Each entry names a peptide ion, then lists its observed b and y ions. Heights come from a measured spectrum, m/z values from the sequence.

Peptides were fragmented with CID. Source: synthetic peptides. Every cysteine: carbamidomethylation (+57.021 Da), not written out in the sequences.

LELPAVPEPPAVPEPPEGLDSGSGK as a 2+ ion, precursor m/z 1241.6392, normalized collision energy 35
-----
623.376; 24 = b6
817.407; 16 = y17^2
849.395; 16 = y9
849.472; 16 = b8
930.455; 23 = y19^2
946.448; 4 = y10
946.524; 4 = b9
979.989; 5 = y20^2
1043.500; 31 = y11
1043.577; 31 = b10
1064.034; 31 = y22^2
1114.614; 13 = b11
1185.097; 7 = y24^2
1213.683; 74 = b12
1269.596; 56 = y13
1439.701; 13 = y15
1439.778; 13 = b14
1536.754; 2 = y16
1536.831; 2 = b15
1633.884; 31 = b16
1762.926; 7 = b17
1859.902; 100 = y19
1958.971; 1 = y20
-----

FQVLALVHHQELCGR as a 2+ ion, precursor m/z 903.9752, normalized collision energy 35
-----
276.134; 14 = b2
375.203; 10 = b3
392.171; 1 = y3
450.211; 3 = y7^2
488.287; 11 = b4
505.255; 9 = y4
559.324; 9 = b5
568.275; 6 = y9^2
587.330; 9 = b10^2
624.817; 5 = y10^2
634.298; 13 = y5
660.336; 17 = y11^2
672.408; 21 = b6
708.393; 8 = b12^2
716.878; 27 = y12^2
762.356; 34 = y6
766.412; 10 = y13^2
771.476; 41 = b7
788.409; 8 = b13^2
816.919; 7 = b14^2
899.415; 11 = y7
908.535; 3 = b8
1036.474; 100 = y8
1045.594; 14 = b9
1135.542; 29 = y9
1173.653; 4 = b10
1248.627; 22 = y10
1302.695; 10 = b11
1319.664; 11 = y11
1415.779; 3 = b12
1432.748; 13 = y12
1575.810; 7 = b13
1632.832; 3 = b14
-----

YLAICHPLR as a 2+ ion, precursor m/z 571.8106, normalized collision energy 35
-----
175.119; 3 = y1
261.661; 1 = y4^2
277.155; 30 = b2
288.203; 1 = y2
341.676; 9 = y5^2
348.192; 30 = b3
379.686; 1 = b6^2
385.256; 33 = y3
398.218; 10 = y6^2
428.213; 1 = b7^2
433.737; 100 = y7^2
461.276; 7 = b4
490.279; 22 = y8^2
522.315; 33 = y4
621.307; 4 = b5
682.345; 85 = y5
758.365; 20 = b6
795.429; 41 = y6
855.418; 1 = b7
866.466; 78 = y7
968.502; 6 = b8
979.551; 2 = y8
-----

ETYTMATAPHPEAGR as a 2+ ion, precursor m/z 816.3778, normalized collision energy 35
-----
232.140; 1 = y2
303.178; 3 = y3
382.196; 1 = y7^2
394.161; 1 = b3
417.714; 1 = y8^2
432.220; 1 = y4
468.238; 1 = y9^2
495.209; 2 = b4
503.757; 2 = y10^2
529.273; 28 = y5
552.245; 1 = b10^2
569.277; 3 = y11^2
619.801; 5 = y12^2
626.249; 2 = b5
665.293; 1 = b12^2
666.332; 4 = y6
697.286; 3 = b6
700.811; 1 = b13^2
701.333; 8 = y13^2
729.322; 1 = b14^2
751.856; 4 = y14^2
763.385; 100 = y7
798.334; 19 = b7
834.422; 31 = y8
869.371; 5 = b8
935.469; 32 = y9
966.424; 1 = b9
1006.506; 29 = y10
1103.483; 16 = b10
1137.547; 9 = y11
1200.535; 1 = b11
1238.595; 4 = y12
1329.578; 4 = b12
1400.615; 3 = b13
1401.658; 1 = y13
1457.637; 1 = b14
-----